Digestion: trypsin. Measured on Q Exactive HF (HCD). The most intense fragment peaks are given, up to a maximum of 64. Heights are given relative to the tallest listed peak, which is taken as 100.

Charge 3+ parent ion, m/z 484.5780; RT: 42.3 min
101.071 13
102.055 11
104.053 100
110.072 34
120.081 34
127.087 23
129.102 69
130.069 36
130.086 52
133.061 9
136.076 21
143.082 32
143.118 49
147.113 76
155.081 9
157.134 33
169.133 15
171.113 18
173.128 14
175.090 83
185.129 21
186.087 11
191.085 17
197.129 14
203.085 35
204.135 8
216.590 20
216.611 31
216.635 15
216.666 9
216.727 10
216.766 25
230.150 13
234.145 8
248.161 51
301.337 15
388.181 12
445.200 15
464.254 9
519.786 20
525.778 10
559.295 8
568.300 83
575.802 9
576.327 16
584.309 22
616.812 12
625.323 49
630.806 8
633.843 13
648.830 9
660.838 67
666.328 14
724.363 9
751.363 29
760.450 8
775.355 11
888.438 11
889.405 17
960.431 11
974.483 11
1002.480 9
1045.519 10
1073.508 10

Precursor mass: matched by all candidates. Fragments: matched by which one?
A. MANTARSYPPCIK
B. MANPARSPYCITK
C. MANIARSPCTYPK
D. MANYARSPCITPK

It is B, MANPARSPYCITK. Number of matched b and y ions: 5 for A, 7 for B, 5 for C and 5 for D.

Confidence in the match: 99%
Marked peaks: immonium M 104.053; y1-H2O 129.102; y1-NH3 130.086; immonium Y 136.076; y1 147.113; a2 175.090; int AN 186.087; b2 203.085; y2-H2O 230.150; y2 248.161; y4 464.254; y10-H2O(2+) 559.295; y10(2+) 568.300; y11-NH3(2+) 616.812; y11(2+) 625.323; y12(2+) 660.838